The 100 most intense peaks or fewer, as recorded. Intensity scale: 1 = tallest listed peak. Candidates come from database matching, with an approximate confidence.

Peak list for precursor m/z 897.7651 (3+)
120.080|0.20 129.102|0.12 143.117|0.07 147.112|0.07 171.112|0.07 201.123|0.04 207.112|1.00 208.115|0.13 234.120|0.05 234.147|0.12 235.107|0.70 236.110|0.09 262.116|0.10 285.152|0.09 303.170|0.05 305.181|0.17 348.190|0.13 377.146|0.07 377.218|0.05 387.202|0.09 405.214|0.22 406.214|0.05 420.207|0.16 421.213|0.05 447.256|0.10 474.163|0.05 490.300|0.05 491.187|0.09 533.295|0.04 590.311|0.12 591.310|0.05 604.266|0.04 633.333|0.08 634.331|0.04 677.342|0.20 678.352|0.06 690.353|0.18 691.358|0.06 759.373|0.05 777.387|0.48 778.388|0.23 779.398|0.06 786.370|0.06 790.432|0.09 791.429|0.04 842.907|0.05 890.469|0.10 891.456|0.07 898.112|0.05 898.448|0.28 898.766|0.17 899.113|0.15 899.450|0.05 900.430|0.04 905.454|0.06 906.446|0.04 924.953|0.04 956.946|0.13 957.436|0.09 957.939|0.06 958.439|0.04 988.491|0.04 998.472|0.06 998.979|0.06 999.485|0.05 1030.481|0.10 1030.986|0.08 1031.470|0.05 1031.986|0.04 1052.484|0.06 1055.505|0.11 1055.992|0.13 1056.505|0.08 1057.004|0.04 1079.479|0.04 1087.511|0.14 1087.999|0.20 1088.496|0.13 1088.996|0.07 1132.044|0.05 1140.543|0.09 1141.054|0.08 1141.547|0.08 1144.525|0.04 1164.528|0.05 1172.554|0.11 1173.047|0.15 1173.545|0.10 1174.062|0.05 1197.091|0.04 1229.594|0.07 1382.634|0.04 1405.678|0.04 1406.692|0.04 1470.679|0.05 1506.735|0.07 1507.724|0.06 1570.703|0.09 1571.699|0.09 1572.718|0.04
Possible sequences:
#1 SFLGINFNDITSSDKM[+15.9949]DISGIDASK | 0.99
Share of listed intensity explained: 59%
Bond coverage: 18 of 24
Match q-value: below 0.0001
Neutral mass: 2690.273 Da
Order taken from the database: S1-F2, N8-I10, T11-S12, S13-K15
Labelled peaks:
120.080,F immonium
129.102,y1-18
143.117,int LG-28
147.112,y1
171.112,int LG
201.123,int IS
207.112,a2
208.115,a2 isotope
234.147,y2
235.107,b2
236.110,b2 isotope
262.116,int NF
285.152,int GIN
305.181,y3
348.190,b3
377.146,int FND
377.218,a4
387.202,b4-18
405.214,b4
406.214,b4 isotope
420.207,y4
421.213,y4 isotope
491.187,int NFND
533.295,y5
590.311,y6
591.310,y6 isotope
677.342,y7
790.432,y8
791.429,y8 isotope
905.454,y9
956.946,y18^2
988.491,y10-64
998.472,y19-64^2
998.979,y19-64^2 isotope
999.485,y19-64^2 2nd isotope
1030.481,y19^2
1030.986,y19^2 isotope
1052.484,y10
1087.511,y20^2
1140.543,y22-64^2
1141.054,y22-64^2 isotope
1141.547,y22-64^2 2nd isotope
1172.554,y22^2
1173.047,y22^2 isotope
1173.545,y22^2 2nd isotope
1229.594,b23^2
1382.634,y13
1405.678,y14-64
1406.692,y14-64 isotope
1570.703,y15
1571.699,y15 isotope

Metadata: Proteins were proteolysed with trypsin. Mass spectrometer: Orbitrap Exploris 480. Fragmentation method: HCD.